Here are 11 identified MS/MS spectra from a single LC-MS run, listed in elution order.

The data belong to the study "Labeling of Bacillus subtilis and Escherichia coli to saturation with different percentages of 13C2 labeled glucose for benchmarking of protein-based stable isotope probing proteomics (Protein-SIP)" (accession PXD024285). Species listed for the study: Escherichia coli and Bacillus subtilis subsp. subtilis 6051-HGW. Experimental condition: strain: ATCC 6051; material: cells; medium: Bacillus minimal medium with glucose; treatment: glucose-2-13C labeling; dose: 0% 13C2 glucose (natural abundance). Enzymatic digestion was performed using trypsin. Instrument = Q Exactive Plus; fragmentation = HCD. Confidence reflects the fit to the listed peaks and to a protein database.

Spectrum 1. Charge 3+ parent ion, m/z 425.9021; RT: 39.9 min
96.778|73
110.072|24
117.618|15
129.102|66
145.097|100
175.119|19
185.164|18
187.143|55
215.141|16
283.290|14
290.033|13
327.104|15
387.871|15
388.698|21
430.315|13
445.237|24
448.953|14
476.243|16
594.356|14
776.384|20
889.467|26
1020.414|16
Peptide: TATIIDGKETAR [fairly confident, 90%]
Precursor error: +1.1 ppm
Interpreted peaks: 145.097 is a2; 175.119 is y1; 388.698 is y7++; 445.237 is y8++; 476.243 is y4; 776.384 is y7; 889.467 is y8

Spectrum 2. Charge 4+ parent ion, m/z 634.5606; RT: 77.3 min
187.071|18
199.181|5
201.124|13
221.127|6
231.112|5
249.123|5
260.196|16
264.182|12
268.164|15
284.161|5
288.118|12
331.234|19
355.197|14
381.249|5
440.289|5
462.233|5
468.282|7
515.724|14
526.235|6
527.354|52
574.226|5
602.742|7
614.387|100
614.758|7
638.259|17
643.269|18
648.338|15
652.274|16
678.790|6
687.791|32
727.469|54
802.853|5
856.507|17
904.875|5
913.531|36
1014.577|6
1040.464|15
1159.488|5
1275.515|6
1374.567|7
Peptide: VGAQNM[Oxidation]HFEESGAFTGEISPVALK [confident, 99%]
Precursor error: +0.8 ppm
Interpreted peaks: 187.071 is internal GE; 201.124 is internal IS; 221.127 is internal FT-CO; 231.112 is internal FT-H2O; 249.123 is internal FT; 260.196 is y2; 264.182 is y5++; 268.164 is internal PVA; 284.161 is internal SPV; 288.118 is internal TGE; 331.234 is y3; 355.197 is internal SPVA; 381.249 is internal PVAL; 515.724 is b9++; 527.354 is y5; 614.387 is y6; 614.758 is b11-H2O++; 643.269 is b12-H2O++; 652.274 is b12++; 678.790 is b13-H2O++; 687.791 is b13++; 727.469 is y7; 802.853 is b15-H2O++; 856.507 is y8; 904.875 is b17++; 913.531 is y9; 1014.577 is y10; 1159.488 is b10; 1374.567 is b13

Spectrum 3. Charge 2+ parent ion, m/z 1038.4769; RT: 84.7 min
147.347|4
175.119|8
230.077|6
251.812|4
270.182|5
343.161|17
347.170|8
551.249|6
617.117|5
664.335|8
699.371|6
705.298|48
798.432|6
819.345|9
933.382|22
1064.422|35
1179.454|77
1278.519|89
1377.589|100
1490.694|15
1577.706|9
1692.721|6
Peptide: GVLNDSIVVDMNNPTC[Carbamidomethyl]GDR [confident, 99%]
Precursor error: -0.9 ppm
Interpreted peaks: 175.119 is y1; 230.077 is internal ND; 270.182 is b3; 343.161 is internal LND; 347.170 is y3; 699.371 is b7; 705.298 is y6; 798.432 is b8; 819.345 is y7; 933.382 is y8; 1064.422 is y9; 1179.454 is y10; 1278.519 is y11; 1377.589 is y12; 1490.694 is y13; 1577.706 is y14; 1692.721 is y15

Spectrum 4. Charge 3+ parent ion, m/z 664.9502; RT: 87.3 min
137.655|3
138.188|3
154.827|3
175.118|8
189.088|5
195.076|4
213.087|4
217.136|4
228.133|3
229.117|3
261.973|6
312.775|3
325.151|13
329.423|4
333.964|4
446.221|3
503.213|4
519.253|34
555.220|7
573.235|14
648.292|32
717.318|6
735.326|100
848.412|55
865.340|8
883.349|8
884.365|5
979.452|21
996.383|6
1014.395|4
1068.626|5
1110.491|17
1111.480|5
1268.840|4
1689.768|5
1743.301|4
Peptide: ETGMTAYEMMLSESQER [fairly confident, 90%]
Precursor error: +0.7 ppm
Interpreted peaks: 175.118 is y1; 213.087 is b2-H2O; 519.253 is y4; 573.235 is b6-H2O; 648.292 is y5; 717.318 is y6-H2O; 735.326 is y6; 848.412 is y7; 865.340 is b8-H2O; 883.349 is b8; 979.452 is y8; 996.383 is b9-H2O; 1014.395 is b9; 1110.491 is y9

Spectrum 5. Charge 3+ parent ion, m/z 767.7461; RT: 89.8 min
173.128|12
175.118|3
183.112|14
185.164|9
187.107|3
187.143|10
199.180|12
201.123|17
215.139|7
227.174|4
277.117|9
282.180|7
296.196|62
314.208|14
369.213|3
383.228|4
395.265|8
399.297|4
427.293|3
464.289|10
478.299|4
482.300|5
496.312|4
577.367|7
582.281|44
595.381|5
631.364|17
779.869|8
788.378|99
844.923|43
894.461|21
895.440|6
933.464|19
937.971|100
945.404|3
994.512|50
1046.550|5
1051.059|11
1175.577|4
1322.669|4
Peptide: VTIISVIPSIDTGVC[Carbamidomethyl]DAQTRR [fairly confident, 90%]
Precursor error: +0.3 ppm
Interpreted peaks: 173.128 is a2; 175.118 is y1; 183.112 is b2-H2O; 187.107 is internal SV; 187.143 is internal TI-CO; 199.180 is internal II-CO; 201.123 is b2; 215.139 is internal TI; 227.174 is internal II; 296.196 is b3-H2O; 314.208 is b3; 399.297 is a4; 427.293 is b4; 496.312 is b5-H2O; 582.281 is y10++; 595.381 is b6-H2O; 631.364 is y5; 779.869 is y14-NH3++; 788.378 is y14++; 844.923 is y15++; 894.461 is y16++; 937.971 is y17++; 994.512 is y18++; 1051.059 is y19++

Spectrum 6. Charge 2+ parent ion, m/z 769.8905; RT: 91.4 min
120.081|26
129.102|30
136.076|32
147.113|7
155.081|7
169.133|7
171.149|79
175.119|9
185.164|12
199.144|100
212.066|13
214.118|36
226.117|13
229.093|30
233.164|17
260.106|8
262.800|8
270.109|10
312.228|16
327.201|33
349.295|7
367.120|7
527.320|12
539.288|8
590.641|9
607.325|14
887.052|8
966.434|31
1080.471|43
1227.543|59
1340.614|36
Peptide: VVIFNDEDLEFAK [fairly confident, 90%]
Precursor error: +0.0 ppm
Interpreted peaks: 120.081 is imm F; 129.102 is y1-H2O; 147.113 is y1; 171.149 is a2; 199.144 is b2; 312.228 is b3; 966.434 is y8; 1080.471 is y9; 1227.543 is y10; 1340.614 is y11

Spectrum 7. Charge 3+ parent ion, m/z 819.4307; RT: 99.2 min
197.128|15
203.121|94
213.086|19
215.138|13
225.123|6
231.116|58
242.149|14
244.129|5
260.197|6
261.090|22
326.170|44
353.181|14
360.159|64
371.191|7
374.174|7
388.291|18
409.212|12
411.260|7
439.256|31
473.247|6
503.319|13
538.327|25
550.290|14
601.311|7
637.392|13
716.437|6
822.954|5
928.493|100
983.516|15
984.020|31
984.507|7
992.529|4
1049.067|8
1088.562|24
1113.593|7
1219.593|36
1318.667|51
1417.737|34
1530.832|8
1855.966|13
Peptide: VMELQPDLIVVMNEENVDKLK [confident, 99%]
Precursor error: +0.0 ppm
Interpreted peaks: 203.121 is a2; 213.086 is internal PD; 231.116 is b2; 242.149 is internal LQ; 244.129 is internal DK; 260.197 is y2; 261.090 is internal ME; 326.170 is internal PDL; 353.181 is internal ELQ-H2O; 360.159 is b3; 371.191 is internal ELQ; 374.174 is internal MEL; 388.291 is y3; 439.256 is internal PDLI; 473.247 is b4; 503.319 is y4; 538.327 is internal PDLIV; 601.311 is b5; 637.392 is internal PDLIVV; 716.437 is y6; 928.493 is y16++; 983.516 is y17-H2O++; 984.020 is y17-NH3++; 992.529 is y17++; 1049.067 is y18++; 1088.562 is y9; 1113.593 is y19++; 1219.593 is y10; 1318.667 is y11; 1417.737 is y12; 1530.832 is y13; 1855.966 is y16

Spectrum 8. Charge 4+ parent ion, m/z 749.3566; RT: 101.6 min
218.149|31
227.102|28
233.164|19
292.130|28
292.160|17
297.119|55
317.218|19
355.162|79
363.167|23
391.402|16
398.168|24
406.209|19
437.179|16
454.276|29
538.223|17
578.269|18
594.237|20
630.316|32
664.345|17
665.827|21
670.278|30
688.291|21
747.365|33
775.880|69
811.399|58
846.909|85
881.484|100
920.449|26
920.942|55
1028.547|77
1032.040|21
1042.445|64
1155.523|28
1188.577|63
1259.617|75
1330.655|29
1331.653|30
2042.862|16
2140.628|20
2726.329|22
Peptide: EGQTGTNPEQLFAAGYAAC[Carbamidomethyl]FGGALEHVAK [confident, 99%]
Precursor error: -0.2 ppm
Interpreted peaks: 218.149 is y2; 227.102 is internal PE; 292.130 is internal AGY; 292.160 is y5++; 297.119 is b3-H2O; 317.218 is y3; 355.162 is internal PEQ; 363.167 is internal AAGY; 398.168 is b4-H2O; 454.276 is y4; 630.316 is y12++; 665.827 is y13++; 670.278 is b7-H2O; 688.291 is b7; 747.365 is y14++; 775.880 is y15++; 811.399 is y16++; 846.909 is y17++; 881.484 is y9; 920.449 is y18++; 1028.547 is y10; 1042.445 is b10; 1155.523 is b11; 1188.577 is y11; 1259.617 is y12; 1330.655 is y13; 1331.653 is y26-H2O++

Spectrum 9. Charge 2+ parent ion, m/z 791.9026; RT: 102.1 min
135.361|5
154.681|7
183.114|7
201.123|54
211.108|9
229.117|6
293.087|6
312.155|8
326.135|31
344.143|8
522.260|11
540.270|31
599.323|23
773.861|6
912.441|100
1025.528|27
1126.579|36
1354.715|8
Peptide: EVDITLPTDFGTFK [fairly confident, 90%]
Precursor error: -1.3 ppm
Interpreted peaks: 201.123 is a2; 211.108 is b2-H2O; 229.117 is b2; 326.135 is b3-H2O; 344.143 is b3; 540.270 is b5-H2O; 599.323 is y5; 912.441 is y8; 1025.528 is y9; 1126.579 is y10

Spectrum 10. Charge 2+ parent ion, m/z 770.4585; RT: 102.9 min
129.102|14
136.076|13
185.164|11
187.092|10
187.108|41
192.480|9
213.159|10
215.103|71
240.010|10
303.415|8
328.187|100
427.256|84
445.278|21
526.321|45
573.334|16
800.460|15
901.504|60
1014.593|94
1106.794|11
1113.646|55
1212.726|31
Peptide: DVIVVLTNLQGQIK [confident, 99%]
Precursor error: -0.5 ppm
Interpreted peaks: 129.102 is y1-H2O; 185.164 is internal VI-CO; 187.108 is a2; 213.159 is internal VI; 215.103 is b2; 328.187 is b3; 427.256 is b4; 445.278 is y4; 526.321 is b5; 573.334 is y5; 800.460 is y7; 901.504 is y8; 1014.593 is y9; 1113.646 is y10; 1212.726 is y11

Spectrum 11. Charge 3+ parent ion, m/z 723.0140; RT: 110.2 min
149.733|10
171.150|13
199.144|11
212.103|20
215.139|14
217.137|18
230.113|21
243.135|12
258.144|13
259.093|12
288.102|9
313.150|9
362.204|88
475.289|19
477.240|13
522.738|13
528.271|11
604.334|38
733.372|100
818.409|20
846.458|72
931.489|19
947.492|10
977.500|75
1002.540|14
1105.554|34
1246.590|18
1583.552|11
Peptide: MSSPNTETLTQMIEEISQK [fairly confident, 90%]
Precursor error: +0.8 ppm
Interpreted peaks: 212.103 is internal PN; 215.139 is internal TL; 230.113 is internal TQ; 243.135 is internal IE; 258.144 is y2-NH3; 259.093 is internal EE; 288.102 is b3-H2O; 313.150 is internal PNT; 362.204 is y3; 475.289 is y4; 604.334 is y5; 733.372 is y6; 846.458 is y7; 977.500 is y8; 1105.554 is y9